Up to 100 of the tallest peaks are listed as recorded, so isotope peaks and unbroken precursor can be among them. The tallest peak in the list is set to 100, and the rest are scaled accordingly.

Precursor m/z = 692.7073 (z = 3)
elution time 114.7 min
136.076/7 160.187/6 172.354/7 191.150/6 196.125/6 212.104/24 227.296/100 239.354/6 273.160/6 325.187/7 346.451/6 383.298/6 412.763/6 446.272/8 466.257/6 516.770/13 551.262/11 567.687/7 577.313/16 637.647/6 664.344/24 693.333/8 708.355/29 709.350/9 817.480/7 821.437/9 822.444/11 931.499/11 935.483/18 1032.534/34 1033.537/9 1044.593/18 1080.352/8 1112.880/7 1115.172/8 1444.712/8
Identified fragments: 446.272 = y4 | 577.313 = y5 +M | 708.355 = y6 +M | 821.437 = y7 +I | 935.483 = y8 +N | 1032.534 = y9 +P | 516.770 = y9++ | 212.104 = b4++ | 551.262 = b5 +Q | 664.344 = b6 +L | 931.499 = b9 +PIG | 466.257 = b9++ | 1044.593 = b10 +L | 325.187 = LPN internal | 1033.537 = y9 13C
Peptide call: DLGHQLPIGLPNIMMAVTR
Conf.: 99%
Molecular formula: C91H154N26O25S2
Precursor mass error: -0.9 ppm
Taxon: Arabidopsis thaliana
Termini: one end was not made by the enzyme
Residues the ladder does not order: D1-H4, P7-G9, A16-R19

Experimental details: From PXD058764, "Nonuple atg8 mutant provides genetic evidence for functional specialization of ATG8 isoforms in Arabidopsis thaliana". Species of origin: Arabidopsis thaliana. The sample: strain: Col-0; material: seedlings, 7-day-old; extract: streptavidin pull-down of biotinylated proteins, on-bead trypsin digest. enzyme=trypsin. Instrument and fragmentation method: Orbitrap Exploris 480, HCD.